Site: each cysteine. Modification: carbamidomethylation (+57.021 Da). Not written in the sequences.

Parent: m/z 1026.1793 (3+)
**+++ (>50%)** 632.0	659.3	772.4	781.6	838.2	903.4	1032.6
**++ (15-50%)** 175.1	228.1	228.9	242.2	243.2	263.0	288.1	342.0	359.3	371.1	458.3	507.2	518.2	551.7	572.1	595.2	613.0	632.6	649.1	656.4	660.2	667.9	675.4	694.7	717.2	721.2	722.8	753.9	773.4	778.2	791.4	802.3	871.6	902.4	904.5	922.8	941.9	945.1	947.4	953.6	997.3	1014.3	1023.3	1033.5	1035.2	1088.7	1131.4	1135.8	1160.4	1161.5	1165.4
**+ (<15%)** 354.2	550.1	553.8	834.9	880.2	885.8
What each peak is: 175.1 y1 +R, 288.1 y2 +L, 359.3 y3 +A, 458.3 y4 +V, 572.1 y5 +N, 659.3 y6 +S, 772.4 y7 +L, 903.4 y8 +M, 1160.4 y10 +EQ, 649.1 b6, 667.9 b13^2, 717.2 b14^2 +V, 781.6 b15^2 +Q, 838.2 b16^2 +L, 902.4 b17^2 +E, 1023.3 b19^2 +LE, 660.2 y6 isotope, 773.4 y7 isotope, 904.5 y8 isotope, 1161.5 y10 isotope
First choice: PADDHLAAEDLDAVQLELEQMLSNVALR
ID confidence: 99%
Other possibilities: none close
Modified residues: none
Calculated monoisotopic mass: 3075.5183 Da
Precursor error: -0.7 ppm
Precursor neutral mass: 3075.516 Da

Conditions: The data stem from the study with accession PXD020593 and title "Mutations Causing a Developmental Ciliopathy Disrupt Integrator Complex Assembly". Species listed for the study: Drosophila melanogaster and Homo sapiens. Sample conditions: strain: S2. Cleaved with trypsin. Instrument used: Orbitrap Fusion. Expect fragment mass errors of up to 0.5 m/z.